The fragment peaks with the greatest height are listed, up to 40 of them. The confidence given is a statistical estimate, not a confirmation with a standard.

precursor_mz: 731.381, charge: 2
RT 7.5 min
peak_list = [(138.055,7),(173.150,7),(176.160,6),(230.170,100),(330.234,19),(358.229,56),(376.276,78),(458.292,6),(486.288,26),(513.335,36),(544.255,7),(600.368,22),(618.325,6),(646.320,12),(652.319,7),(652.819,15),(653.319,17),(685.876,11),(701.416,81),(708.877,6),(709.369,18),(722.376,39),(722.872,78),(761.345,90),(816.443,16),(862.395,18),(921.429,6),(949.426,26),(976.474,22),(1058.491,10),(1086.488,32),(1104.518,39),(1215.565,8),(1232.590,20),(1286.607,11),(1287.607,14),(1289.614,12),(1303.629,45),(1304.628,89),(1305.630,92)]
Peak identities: 376.28 (y1), 513.34 (y2), 600.37 (y3), 701.42 (y4), 816.44 (y5), 976.47 (y6), 358.23 (b1), 486.29 (b2), 646.32 (b3), 761.35 (b4), 862.40 (b5), 949.43 (b6), 1086.49 (b7), 544.26 (y7-NH3^2+), 330.23 (a1), 458.29 (a2), 618.33 (a3), 921.43 (a6), 1058.49 (a7), 722.38 (p-H2O^2+), 722.87 (p-NH3^2+), 230.17 (cleaved tag)
Peptide candidates:
1. [+229.1629]-QQC[+57.0215]DTSHK[+229.1629]	99%
Modifications: a TMT 6/10/11-plex tag on the N-terminus, carbamidomethylation on C3 and a TMT 6/10/11-plex tag on K8; Molecular formula: C54[13C]8H102N16[15N]2O20S; Calculated monoisotopic mass: 1460.7448 Da; Matched intensity: 65%; Backbone bonds with an ion: 7 of 7; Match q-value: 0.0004; Source protein: Acrosin-binding protein (ACRBP, Q8NEB7); Protein positions: 394-401; Neutral mass: 1460.747 Da

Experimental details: Source species: Homo sapiens. Sample details: material: sperm from semen; clinical group: normal. The protease used was trypsin. Spectra from Orbitrap Fusion, fragmentation method HCD.